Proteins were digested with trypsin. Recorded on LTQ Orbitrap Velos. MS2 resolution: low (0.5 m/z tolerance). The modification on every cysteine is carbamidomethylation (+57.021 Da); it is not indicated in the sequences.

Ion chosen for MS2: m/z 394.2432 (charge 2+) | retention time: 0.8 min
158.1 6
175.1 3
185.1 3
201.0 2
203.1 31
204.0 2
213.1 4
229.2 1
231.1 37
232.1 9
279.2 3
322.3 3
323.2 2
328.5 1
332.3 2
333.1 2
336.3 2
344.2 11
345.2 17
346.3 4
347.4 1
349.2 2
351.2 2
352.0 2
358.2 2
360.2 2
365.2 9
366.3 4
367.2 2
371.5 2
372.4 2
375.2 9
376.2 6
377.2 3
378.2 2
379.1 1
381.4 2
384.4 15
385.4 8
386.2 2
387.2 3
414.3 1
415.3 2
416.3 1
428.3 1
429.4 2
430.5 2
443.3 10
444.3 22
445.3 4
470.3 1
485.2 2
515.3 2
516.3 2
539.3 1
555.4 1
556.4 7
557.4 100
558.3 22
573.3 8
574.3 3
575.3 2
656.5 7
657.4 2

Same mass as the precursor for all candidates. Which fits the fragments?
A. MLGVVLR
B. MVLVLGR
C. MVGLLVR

Option B: MVLVLGR.

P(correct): 0.99
Peak annotations: 557.4 is y_5, 231.1 is b_2, 203.1 is a_2, 558.3 is y_5 M+1, 444.3 is y_4, 345.2 is y_3, 344.2 is b_3, 443.3 is b_4, 656.5 is y_6, 556.4 is b_5, 158.1 is y_1-17, 213.1 is b_2-18, 445.3 is y_4 M+1, 175.1 is y_1, 279.2 is y_5^2, 657.4 is y_6 M+1